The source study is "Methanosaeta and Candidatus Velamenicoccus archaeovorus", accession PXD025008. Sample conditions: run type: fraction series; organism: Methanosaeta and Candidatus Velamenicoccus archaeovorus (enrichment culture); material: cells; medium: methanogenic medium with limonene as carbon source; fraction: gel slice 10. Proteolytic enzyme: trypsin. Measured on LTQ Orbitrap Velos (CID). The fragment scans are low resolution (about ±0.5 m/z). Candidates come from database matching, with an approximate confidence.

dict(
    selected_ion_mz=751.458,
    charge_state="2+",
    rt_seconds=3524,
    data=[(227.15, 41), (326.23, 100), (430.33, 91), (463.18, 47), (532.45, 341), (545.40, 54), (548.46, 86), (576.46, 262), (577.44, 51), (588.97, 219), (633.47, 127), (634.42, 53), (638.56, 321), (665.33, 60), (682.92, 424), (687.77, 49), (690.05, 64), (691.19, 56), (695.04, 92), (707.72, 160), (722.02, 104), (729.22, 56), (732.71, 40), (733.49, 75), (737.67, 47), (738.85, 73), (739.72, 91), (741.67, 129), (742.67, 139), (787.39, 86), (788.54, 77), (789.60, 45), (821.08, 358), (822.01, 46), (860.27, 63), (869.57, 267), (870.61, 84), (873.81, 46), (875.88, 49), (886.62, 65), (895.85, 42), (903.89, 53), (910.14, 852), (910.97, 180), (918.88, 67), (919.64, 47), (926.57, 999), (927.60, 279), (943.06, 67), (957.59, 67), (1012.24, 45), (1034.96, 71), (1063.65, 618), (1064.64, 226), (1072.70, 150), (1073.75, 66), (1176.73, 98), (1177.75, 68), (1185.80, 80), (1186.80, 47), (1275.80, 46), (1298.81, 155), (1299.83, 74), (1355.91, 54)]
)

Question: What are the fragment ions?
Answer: [(430.33, "y4"), (545.40, "y5 +D"), (869.57, "y8 +PNL"), (926.57, "y9 +G"), (1063.65, "y10 +H"), (532.45, "y10^2"), (1176.73, "y11 +I"), (588.97, "y11^2"), (1275.80, "y12 +V"), (638.56, "y12^2"), (695.04, "y13^2 +L"), (227.15, "b2 +IL"), (326.23, "b3 +V"), (576.46, "b5 +IH"), (633.47, "b6 +G"), (957.59, "b9 +PNL"), (1072.70, "b10 +D"), (1185.80, "b11 +L"), (1298.81, "b12 +L"), (1355.91, "b13 +G"), (548.46, "a5"), (742.67, "parent-H2O^2"), (577.44, "b5 M+1"), (634.42, "b6 M+1"), (870.61, "y8 M+1"), (927.60, "y9 M+1"), (1064.64, "y10 M+1"), (1073.75, "b10 M+1"), (1177.75, "y11 M+1"), (1186.80, "b11 M+1"), (1299.83, "b12 M+1")]

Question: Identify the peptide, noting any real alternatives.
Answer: ILVIHGPNLDLLGK (confidence 99%)

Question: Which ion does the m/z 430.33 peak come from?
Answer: The signal at m/z 430.33 corresponds to y4, namely the last 4 residues (LLGK), charge 1+.